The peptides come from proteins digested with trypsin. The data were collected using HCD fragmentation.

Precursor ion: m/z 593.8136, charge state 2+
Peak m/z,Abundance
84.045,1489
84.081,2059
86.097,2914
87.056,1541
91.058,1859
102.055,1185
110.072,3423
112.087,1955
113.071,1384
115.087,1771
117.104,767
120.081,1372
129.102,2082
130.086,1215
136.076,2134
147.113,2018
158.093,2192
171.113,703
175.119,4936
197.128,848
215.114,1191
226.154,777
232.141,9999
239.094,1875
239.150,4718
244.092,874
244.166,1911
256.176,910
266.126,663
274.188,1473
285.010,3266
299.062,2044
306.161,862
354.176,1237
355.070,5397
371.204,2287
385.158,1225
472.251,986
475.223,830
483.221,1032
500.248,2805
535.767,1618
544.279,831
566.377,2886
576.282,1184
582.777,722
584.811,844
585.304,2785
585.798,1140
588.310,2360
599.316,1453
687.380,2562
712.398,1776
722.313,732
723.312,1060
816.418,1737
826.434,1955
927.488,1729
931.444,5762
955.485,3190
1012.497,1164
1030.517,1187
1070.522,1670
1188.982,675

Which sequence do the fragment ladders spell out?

The precursor's neutral mass is 1185.613 Da, given m/z 593.8136 and charge 2+.

y series, C-terminal residue first, counted from water plus a proton (19.018):
y1 175.119: +156.101 = R
y2 232.141: +57.022 = G
y4 475.223: +243.082 = a gap (could be D + Q, or E + N, or G + W, in either order)
y5 588.310: +113.087 = L/I
y6 687.380: +99.070 = V
y7 816.418: +129.038 = E
y8 931.444: +115.026 = D
Remaining mass between the last y ion and MH+: 255.18 = a gap (could be R + V, in either order)

b series, read from the N-terminus, starting from a proton (1.007):
b2 256.176: +255.169 = a gap (could be R + V, in either order)
b3 371.204: +115.028 = D
b4 500.248: +129.044 = E
b5 599.316: +99.068 = V
b6 712.398: +113.082 = L/I
b7 826.434: +114.036 = N
b8 955.485: +129.051 = E
b9 1012.497: +57.012 = G
Last b -> MH+ - H2O (whole peptide): 156.11 = R

What the steps support is (255.169 Da)DEVLNEGR; they leave the rest open. Leu and Ile weigh the same, so both are written L.

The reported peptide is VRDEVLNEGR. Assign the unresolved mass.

VR weighs 255.170, for the gap of 255.169.
Its calculated mass is 1185.610 Da, and the precursor gives 1185.613.

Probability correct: 0.99
Assignments:
175.119	y1+
232.141	y2+
475.223	y4+
588.310	y5+
687.380	y6+
816.418	y7+
931.444	y8+
544.279	y9++
256.176	b2+
371.204	b3+
500.248	b4+
599.316	b5+
712.398	b6+
826.434	b7+
955.485	b8+
1012.497	b9+
158.093	y1-NH3+
215.114	y2-NH3+
1070.522	y9-NH3+
535.767	y9-NH3++
239.150	b2-NH3+
354.176	b3-NH3+
483.221	b4-NH3+
472.251	a4+
927.488	a8+
584.811	precursor-H2O++
585.304	precursor-NH3++
244.092	internal NE
84.045	imm(E-H2O)
86.097	imm(L/I)
87.056	imm(N)
102.055	imm(E)
112.087	imm(R-NH3)